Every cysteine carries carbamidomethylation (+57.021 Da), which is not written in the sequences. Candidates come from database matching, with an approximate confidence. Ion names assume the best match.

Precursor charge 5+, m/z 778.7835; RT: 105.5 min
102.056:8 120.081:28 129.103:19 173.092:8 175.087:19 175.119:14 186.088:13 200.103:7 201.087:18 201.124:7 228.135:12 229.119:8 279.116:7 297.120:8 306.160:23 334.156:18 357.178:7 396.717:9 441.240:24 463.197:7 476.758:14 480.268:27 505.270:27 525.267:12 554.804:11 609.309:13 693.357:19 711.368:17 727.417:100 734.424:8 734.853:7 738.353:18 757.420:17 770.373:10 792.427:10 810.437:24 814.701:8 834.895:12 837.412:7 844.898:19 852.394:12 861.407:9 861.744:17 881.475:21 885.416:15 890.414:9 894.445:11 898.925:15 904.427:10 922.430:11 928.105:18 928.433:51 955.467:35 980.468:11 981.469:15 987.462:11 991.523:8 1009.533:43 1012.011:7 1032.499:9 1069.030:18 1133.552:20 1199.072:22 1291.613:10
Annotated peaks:
175.12 → y1
480.27 → y4
609.31 → y5
738.35 → y6
894.45 → y8
981.47 → y9
734.85 → y13^2
770.37 → y14^2
834.90 → y15^2
898.93 → y16^2
955.47 → y17^2
1012.01 → y18^2
1069.03 → y19^2
1133.55 → y20^2
1199.07 → y21^2
1291.61 → y23^2
861.41 → y23^3
904.43 → y24^3
928.11 → y25^3
711.37 → b8
810.44 → b9
881.48 → b10
1009.53 → b12
890.41 → y16-17^2
693.36 → b8-18
792.43 → b9-18
991.52 → b12-18
173.09 → internal AT
186.09 → internal GQ
200.10 → internal AAG
201.09 → internal AE
201.12 → internal LS
228.14 → internal NI
229.12 → internal VE
357.18 → internal ENI
525.27 → internal PGGAEL
102.06 → imm. E
861.74 → y23^3 M+1
928.43 → y25^3 M+1
Top hit: VPGGAELSVAAGVAEGQMENILQEATKEESGVEEPAHR (90%) or PVGGAELSVAAGVAEGQMENILQEATKEESGVEEPAHR (5%)
These differ by one swap of neighbours.
PTMs: none
Elemental formula: C163H265N47O61S
Species: Homo sapiens
Precursor neutral mass: 3888.881 Da
Residues the ladder does not order: V1-S8, A11-G12, G16-Q17, T26-E29, G31-V32, P35-H37

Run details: Sampled organism(s): Homo sapiens. Sample details: material: bladder tissue; method: LC-MS/MS, Q Exactive HF. Digestion: trypsin. Fragmented by HCD.